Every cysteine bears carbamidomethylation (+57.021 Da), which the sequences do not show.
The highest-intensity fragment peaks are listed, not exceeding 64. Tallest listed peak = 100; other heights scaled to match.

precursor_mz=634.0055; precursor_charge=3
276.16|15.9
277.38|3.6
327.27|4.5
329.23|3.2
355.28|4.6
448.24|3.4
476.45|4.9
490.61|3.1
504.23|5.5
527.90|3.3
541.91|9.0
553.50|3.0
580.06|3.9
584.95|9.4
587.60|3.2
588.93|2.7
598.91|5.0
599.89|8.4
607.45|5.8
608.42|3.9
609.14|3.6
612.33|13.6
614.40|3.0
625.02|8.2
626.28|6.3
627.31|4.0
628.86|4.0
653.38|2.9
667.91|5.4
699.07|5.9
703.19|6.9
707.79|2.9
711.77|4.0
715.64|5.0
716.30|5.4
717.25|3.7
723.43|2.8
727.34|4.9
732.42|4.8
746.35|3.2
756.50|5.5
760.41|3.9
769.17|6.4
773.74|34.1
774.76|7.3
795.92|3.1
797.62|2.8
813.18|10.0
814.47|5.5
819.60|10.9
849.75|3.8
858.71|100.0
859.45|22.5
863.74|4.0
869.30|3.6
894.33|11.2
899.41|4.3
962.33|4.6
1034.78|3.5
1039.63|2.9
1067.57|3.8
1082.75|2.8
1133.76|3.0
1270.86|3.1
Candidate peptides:
1. IAGLDEKPGTVSVEIDTR - almost certain
Modifications: none; Formula: C81H138N22O30; Monoisotopic mass: 1898.9949 Da; Order taken from the database: G3-L4, D5-K7, P8-V11, V13-E14, I15-D16, T17-R18
Fragment annotation: y2 (276.16), b4 (355.28), y4 (504.23), b12^2+ (584.95), b14^2+ (699.07), b7 (727.34), y6 (732.42), y14^2+ (773.74), b16^2+ (813.18), y7 (819.60), y16^2+ (858.71), y17^2+ (894.33)

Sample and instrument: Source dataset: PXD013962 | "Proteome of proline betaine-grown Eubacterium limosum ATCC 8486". Source species: Eubacterium limosum. Recorded for this sample: strain: ATCC 8486; material: cells; medium: defined medium with 50 mM proline betaine; treatment: growth substrate proline betaine. Peptides were produced with trypsin as the protease. These spectra were measured on Orbitrap Fusion. MS2 resolution: low (0.5 m/z tolerance).